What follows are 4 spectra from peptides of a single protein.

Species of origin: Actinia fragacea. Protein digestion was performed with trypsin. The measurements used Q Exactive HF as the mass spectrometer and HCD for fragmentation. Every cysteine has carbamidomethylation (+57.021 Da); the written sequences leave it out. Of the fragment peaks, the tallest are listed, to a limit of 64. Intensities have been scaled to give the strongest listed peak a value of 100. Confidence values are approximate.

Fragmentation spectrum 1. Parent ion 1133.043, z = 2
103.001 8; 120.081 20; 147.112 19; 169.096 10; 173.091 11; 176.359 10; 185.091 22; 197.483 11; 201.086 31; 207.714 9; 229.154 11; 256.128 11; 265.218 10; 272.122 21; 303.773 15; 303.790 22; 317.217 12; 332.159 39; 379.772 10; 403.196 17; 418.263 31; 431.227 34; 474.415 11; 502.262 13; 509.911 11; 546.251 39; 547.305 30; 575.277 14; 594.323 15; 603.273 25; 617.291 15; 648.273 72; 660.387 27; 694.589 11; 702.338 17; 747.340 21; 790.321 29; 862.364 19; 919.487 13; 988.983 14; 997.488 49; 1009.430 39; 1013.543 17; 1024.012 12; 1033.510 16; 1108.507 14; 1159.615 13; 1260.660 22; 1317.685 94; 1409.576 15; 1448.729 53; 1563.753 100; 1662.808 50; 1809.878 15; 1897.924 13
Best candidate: AEAPSFVDMGTEQEILETGIK, probability 0.99
Identified fragments:
103.001 8 "n/a"; 120.081 20 "imm(F)"; 147.112 19 "y1"; 169.096 10 "internal-AP"; 173.091 11 "a2"; 176.359 10 "n/a"; 185.091 22 "internal-PS"; 197.483 11 "n/a"; 201.086 31 "b2"; 207.714 9 "n/a"; 229.154 11 "n/a"; 256.128 11 "internal-APS"; 265.218 10 "n/a"; 272.122 21 "b3"; 303.773 15 "n/a"; 303.790 22 "n/a"; 317.217 12 "y3"; 332.159 39 "internal-PSF"; 379.772 10 "n/a"; 403.196 17 "internal-APSF"; 418.263 31 "y4"; 431.227 34 "internal-PSFV"; 474.415 11 "n/a"; 502.262 13 "n/a"; 509.911 11 "n/a"; 546.251 39 "internal-PSFVD"; 547.305 30 "y5"; 575.277 14 "a6"; 594.323 15 "n/a"; 603.273 25 "b6"; 617.291 15 "n/a"; 648.273 72 "n/a"; 660.387 27 "y6"; 694.589 11 "n/a"; 702.338 17 "b7"; 747.340 21 "n/a"; 790.321 29 "n/a"; 862.364 19 "n/a"; 919.487 13 "n/a"; 988.983 14 "y18-NH3^2+"; 997.488 49 "y18^2+"; 1009.430 39 "n/a"; 1013.543 17 "y9-NH3"; 1024.012 12 "n/a"; 1033.510 16 "n/a"; 1108.507 14 "n/a"; 1159.615 13 "y10"; 1260.660 22 "y11"; 1317.685 94 "y12"; 1409.576 15 "n/a"; 1448.729 53 "y13"; 1563.753 100 "y14"; 1662.808 50 "y15"; 1809.878 15 "y16"; 1897.924 13 "n/a"

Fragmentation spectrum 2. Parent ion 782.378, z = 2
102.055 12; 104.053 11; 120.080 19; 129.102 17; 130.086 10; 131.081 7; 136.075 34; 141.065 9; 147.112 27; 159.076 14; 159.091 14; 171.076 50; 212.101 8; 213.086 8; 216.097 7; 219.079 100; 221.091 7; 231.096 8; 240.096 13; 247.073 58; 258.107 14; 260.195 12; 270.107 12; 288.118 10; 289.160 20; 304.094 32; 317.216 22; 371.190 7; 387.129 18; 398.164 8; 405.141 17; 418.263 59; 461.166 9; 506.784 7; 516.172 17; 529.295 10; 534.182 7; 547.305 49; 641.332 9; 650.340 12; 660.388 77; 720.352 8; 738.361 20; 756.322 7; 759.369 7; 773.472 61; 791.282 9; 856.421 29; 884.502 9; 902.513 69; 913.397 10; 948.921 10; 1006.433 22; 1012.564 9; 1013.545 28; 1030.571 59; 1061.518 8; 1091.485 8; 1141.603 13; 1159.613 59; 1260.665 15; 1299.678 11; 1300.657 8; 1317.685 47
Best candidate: DMGTEQEILETGIK, probability 0.99
Identified fragments:
102.055 12 "imm(E)"; 104.053 11 "imm(M)"; 120.080 19 "n/a"; 129.102 17 "y1-H2O"; 130.086 10 "y1-NH3"; 131.081 7 "internal-GT-CO"; 136.075 34 "n/a"; 141.065 9 "internal-GT-H2O"; 147.112 27 "y1"; 159.076 14 "internal-GT"; 159.091 14 "n/a"; 171.076 50 "n/a"; 212.101 8 "n/a"; 213.086 8 "internal-TE-H2O"; 216.097 7 "n/a"; 219.079 100 "a2"; 221.091 7 "n/a"; 231.096 8 "internal-TE"; 240.096 13 "internal-EQ-H2O"; 247.073 58 "b2"; 258.107 14 "internal-EQ"; 260.195 12 "y2"; 270.107 12 "internal-GTE-H2O"; 288.118 10 "internal-GTE"; 289.160 20 "n/a"; 304.094 32 "b3"; 317.216 22 "y3"; 371.190 7 "internal-QEI"; 387.129 18 "b4-H2O"; 398.164 8 "n/a"; 405.141 17 "b4"; 418.263 59 "y4"; 461.166 9 "n/a"; 506.784 7 "y9-H2O^2+"; 516.172 17 "b5-H2O"; 529.295 10 "y5-H2O"; 534.182 7 "b5"; 547.305 49 "y5"; 641.332 9 "n/a"; 650.340 12 "y12-H2O^2+"; 660.388 77 "y6"; 720.352 8 "n/a"; 738.361 20 "n/a"; 756.322 7 "n/a"; 759.369 7 "n/a"; 773.472 61 "y7"; 791.282 9 "b7"; 856.421 29 "n/a"; 884.502 9 "y8-H2O"; 902.513 69 "y8"; 913.397 10 "n/a"; 948.921 10 "n/a"; 1006.433 22 "n/a"; 1012.564 9 "y9-H2O"; 1013.545 28 "y9-NH3"; 1030.571 59 "y9"; 1061.518 8 "n/a"; 1091.485 8 "n/a"; 1141.603 13 "y10-H2O"; 1159.613 59 "y10"; 1260.665 15 "y11"; 1299.678 11 "y12-H2O"; 1300.657 8 "y12-NH3"; 1317.685 47 "y12"

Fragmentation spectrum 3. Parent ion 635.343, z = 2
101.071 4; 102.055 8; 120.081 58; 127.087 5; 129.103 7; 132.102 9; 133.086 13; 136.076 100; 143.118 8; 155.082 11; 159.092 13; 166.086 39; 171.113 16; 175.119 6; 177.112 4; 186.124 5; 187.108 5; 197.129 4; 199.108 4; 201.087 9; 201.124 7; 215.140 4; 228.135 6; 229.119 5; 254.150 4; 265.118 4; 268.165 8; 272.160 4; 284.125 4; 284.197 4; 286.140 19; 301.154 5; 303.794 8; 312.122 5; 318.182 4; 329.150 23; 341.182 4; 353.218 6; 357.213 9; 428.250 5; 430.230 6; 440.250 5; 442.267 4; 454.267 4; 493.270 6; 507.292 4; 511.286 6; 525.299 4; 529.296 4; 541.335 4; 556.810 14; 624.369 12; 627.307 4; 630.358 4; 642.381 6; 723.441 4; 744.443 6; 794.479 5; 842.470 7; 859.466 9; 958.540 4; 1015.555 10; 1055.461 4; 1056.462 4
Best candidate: VALSGLTVAEYF, probability 0.99
Identified fragments:
101.071 4 "n/a"; 102.055 8 "imm(E)"; 120.081 58 "imm(F)"; 127.087 5 "n/a"; 129.103 7 "n/a"; 132.102 9 "n/a"; 133.086 13 "n/a"; 136.076 100 "imm(Y)"; 143.118 8 "a2"; 155.082 11 "n/a"; 159.092 13 "n/a"; 166.086 39 "y1"; 171.113 16 "b2"; 175.119 6 "n/a"; 177.112 4 "n/a"; 186.124 5 "n/a"; 187.108 5 "n/a"; 197.129 4 "internal-LT-H2O"; 199.108 4 "n/a"; 201.087 9 "internal-AE"; 201.124 7 "internal-LS"; 215.140 4 "internal-LT"; 228.135 6 "n/a"; 229.119 5 "n/a"; 254.150 4 "internal-ALS-H2O"; 265.118 4 "n/a"; 268.165 8 "n/a"; 272.160 4 "internal-ALS"; 284.125 4 "n/a"; 284.197 4 "b3"; 286.140 19 "n/a"; 301.154 5 "n/a"; 303.794 8 "n/a"; 312.122 5 "n/a"; 318.182 4 "n/a"; 329.150 23 "y2"; 341.182 4 "n/a"; 353.218 6 "b4-H2O"; 357.213 9 "n/a"; 428.250 5 "b5"; 430.230 6 "n/a"; 440.250 5 "n/a"; 442.267 4 "n/a"; 454.267 4 "n/a"; 493.270 6 "n/a"; 507.292 4 "n/a"; 511.286 6 "n/a"; 525.299 4 "n/a"; 529.296 4 "n/a"; 541.335 4 "b6"; 556.810 14 "n/a"; 624.369 12 "b7-H2O"; 627.307 4 "n/a"; 630.358 4 "n/a"; 642.381 6 "b7"; 723.441 4 "b8-H2O"; 744.443 6 "n/a"; 794.479 5 "b9-H2O"; 842.470 7 "n/a"; 859.466 9 "n/a"; 958.540 4 "n/a"; 1015.555 10 "n/a"; 1055.461 4 "n/a"; 1056.462 4 "n/a"

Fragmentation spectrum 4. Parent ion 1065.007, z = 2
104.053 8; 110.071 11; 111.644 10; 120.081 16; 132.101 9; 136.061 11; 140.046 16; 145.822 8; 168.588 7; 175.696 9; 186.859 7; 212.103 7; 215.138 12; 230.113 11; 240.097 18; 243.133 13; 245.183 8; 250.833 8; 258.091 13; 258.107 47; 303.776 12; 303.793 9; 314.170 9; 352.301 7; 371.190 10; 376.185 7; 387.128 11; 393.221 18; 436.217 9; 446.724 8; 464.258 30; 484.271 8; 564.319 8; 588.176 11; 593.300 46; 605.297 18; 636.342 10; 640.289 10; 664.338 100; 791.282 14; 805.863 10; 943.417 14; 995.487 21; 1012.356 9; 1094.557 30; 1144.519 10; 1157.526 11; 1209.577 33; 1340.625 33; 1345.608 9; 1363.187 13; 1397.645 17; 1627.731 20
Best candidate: AAIHAEAPSFVDMGTEQEIL, probability 0.99
Identified fragments:
104.053 8 "imm(M)"; 110.071 11 "imm(H)"; 111.644 10 "n/a"; 120.081 16 "imm(F)"; 132.101 9 "y1"; 136.061 11 "n/a"; 140.046 16 "n/a"; 145.822 8 "n/a"; 168.588 7 "n/a"; 175.696 9 "n/a"; 186.859 7 "n/a"; 212.103 7 "n/a"; 215.138 12 "internal-EI-CO"; 230.113 11 "internal-EQ-CO"; 240.097 18 "internal-EQ-H2O"; 243.133 13 "internal-EI"; 245.183 8 "y2"; 250.833 8 "n/a"; 258.091 13 "n/a"; 258.107 47 "internal-EQ"; 303.776 12 "n/a"; 303.793 9 "n/a"; 314.170 9 "n/a"; 352.301 7 "n/a"; 371.190 10 "internal-QEI"; 376.185 7 "n/a"; 387.128 11 "n/a"; 393.221 18 "b4"; 436.217 9 "n/a"; 446.724 8 "n/a"; 464.258 30 "b5"; 484.271 8 "y4-H2O"; 564.319 8 "n/a"; 588.176 11 "n/a"; 593.300 46 "b6"; 605.297 18 "b12^2+"; 636.342 10 "a7"; 640.289 10 "n/a"; 664.338 100 "b7"; 791.282 14 "n/a"; 805.863 10 "n/a"; 943.417 14 "n/a"; 995.487 21 "b10"; 1012.356 9 "n/a"; 1094.557 30 "b11"; 1144.519 10 "n/a"; 1157.526 11 "n/a"; 1209.577 33 "b12"; 1340.625 33 "b13"; 1345.608 9 "n/a"; 1363.187 13 "n/a"; 1397.645 17 "b14"; 1627.731 20 "b16"

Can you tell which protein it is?
ATP synthase subunit beta (LOC116305101, A0A6P8IV21, Actinia tenebrosa).

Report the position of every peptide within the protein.
AAIHAEAPSFVDMGTEQEIL (192-211), AEAPSFVDMGTEQEILETGIK (196-216), DMGTEQEILETGIK (203-216), VALSGLTVAEYF (310-321).

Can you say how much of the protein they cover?
37 of the 556 residues, or 7%.